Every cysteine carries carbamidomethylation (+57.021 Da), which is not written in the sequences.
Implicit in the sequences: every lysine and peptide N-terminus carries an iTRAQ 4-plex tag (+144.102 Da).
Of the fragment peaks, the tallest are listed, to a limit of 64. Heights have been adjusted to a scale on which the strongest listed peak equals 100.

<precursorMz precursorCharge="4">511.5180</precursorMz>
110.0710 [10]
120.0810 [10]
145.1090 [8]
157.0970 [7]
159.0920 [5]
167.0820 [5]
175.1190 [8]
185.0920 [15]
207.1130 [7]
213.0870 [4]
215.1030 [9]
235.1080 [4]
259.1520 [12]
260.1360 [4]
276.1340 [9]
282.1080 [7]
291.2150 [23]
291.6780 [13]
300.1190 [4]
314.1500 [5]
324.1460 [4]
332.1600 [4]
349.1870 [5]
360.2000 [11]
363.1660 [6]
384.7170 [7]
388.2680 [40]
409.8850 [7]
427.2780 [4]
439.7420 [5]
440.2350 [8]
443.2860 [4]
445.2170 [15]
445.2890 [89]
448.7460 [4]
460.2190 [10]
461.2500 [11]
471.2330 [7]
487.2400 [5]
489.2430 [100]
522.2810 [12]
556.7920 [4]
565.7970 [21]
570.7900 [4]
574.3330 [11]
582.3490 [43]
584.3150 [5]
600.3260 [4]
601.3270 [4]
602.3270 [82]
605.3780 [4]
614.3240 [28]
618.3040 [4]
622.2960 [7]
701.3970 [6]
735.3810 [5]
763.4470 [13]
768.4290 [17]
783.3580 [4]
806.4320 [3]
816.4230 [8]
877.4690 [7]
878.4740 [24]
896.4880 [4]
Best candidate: NTELVDPSFQWHGPK 99%
Mods: only the fixed ones
Elemental formula: C88[13C]6H139N23[15N]2O26
Monoisotopic mass: 2042.0465 Da
Mass error: -1.8 ppm
Bond coverage: 14 of 14
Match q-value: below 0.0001
Protein match: Zona pellucida-binding protein 1 (Zpbp, Q62522)
Residues: 92-106
Precursor neutral mass: 2042.043 Da
Order taken from the database: none
Matched peaks: [(291.2150, "y1"), (388.2680, "y2"), (445.2890, "y3"), (582.3490, "y4"), (291.6780, "y4²⁺"), (768.4290, "y5"), (384.7170, "y5²⁺"), (896.4880, "y6"), (448.7460, "y6²⁺"), (522.2810, "y7²⁺"), (565.7970, "y8²⁺"), (614.3240, "y9²⁺"), (409.8850, "y9³⁺"), (259.1520, "b1"), (360.2000, "b2"), (489.2430, "b3"), (602.3270, "b4"), (701.3970, "b5"), (816.4230, "b6"), (427.2780, "y3-H2O"), (440.2350, "y6-NH3²⁺"), (556.7920, "y8-H2O²⁺"), (471.2330, "b3-H2O"), (584.3150, "b4-H2O"), (461.2500, "a3"), (574.3330, "a4"), (157.0970, "int. PS-CO"), (167.0820, "int. PS-H2O"), (185.0920, "int. PS"), (207.1130, "int. SF-CO"), (213.0870, "int. DP"), (215.1030, "int. VD"), (235.1080, "int. SF"), (276.1340, "int. FQ"), (282.1080, "int. DPS-H2O"), (300.1190, "int. DPS"), (314.1500, "int. PSF-H2O"), (324.1460, "int. WH"), (332.1600, "int. PSF"), (363.1660, "int. SFQ"), (460.2190, "int. PSFQ"), (783.3580, "int. PSFQWH"), (110.0710, "immonium H"), (120.0810, "immonium F"), (159.0920, "immonium W"), (145.1090, "tag ion")]

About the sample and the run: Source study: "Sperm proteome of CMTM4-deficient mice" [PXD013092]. Source species: Mus musculus. The sample: material: sperm; itraq mix: Cmtm4 knockout and wild type. Proteins were digested with trypsin. Instrument used: Q Exactive.